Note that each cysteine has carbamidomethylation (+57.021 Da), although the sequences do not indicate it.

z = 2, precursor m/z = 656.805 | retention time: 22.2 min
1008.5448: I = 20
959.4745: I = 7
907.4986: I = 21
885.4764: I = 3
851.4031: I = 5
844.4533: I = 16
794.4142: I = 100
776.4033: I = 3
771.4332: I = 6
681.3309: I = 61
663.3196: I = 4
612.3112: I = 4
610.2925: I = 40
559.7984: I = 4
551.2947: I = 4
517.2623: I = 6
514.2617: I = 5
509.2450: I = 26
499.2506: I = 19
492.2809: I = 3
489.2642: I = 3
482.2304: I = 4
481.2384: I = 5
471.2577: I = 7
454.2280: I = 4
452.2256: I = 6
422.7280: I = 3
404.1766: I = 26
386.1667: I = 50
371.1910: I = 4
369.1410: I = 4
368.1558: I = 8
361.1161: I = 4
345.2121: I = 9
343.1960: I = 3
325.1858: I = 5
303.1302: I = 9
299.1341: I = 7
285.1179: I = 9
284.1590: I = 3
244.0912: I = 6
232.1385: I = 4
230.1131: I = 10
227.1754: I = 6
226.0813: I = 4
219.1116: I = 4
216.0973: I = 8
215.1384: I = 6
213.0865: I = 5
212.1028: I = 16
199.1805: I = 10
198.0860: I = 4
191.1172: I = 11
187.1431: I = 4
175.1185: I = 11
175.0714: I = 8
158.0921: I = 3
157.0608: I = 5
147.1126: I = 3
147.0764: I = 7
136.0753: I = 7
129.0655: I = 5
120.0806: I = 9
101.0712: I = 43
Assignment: AFNEACQFPTK
P(correct): 0.90
Modifications: only the fixed ones; Molecular formula: C58H85N15O18S; Theoretical neutral mass: 1311.5918 Da; Matched intensity: 12%; Cleavages seen: 5 of 10; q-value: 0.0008
Ion assignments:
101.07 immonium Q
191.12 a2
345.21 y3
120.08 immonium F
851.40 y7
219.11 b2
492.28 y4
147.11 y1
Probable second peptide in the scan: SSQTILATGGYGR, 2+, precursor 655.84. Ions: b2 175.07, y1 175.12, y2 232.14, b3 303.13, b4 404.18, y4 452.23, y5 509.25, b5 517.26, y6 610.29, y7 681.33, y8 794.41, y9 907.50, y10 1008.54

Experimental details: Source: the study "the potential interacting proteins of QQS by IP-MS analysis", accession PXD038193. organism=Arabidopsis thaliana. Conditions of this sample: material: anthers; time: flower stage 12-15; genotype: QQS overexpression (35S:QQS-GFP); extract: anti-GFP immunoprecipitation. Cleavage enzyme: trypsin. Instrument: LTQ, HCD.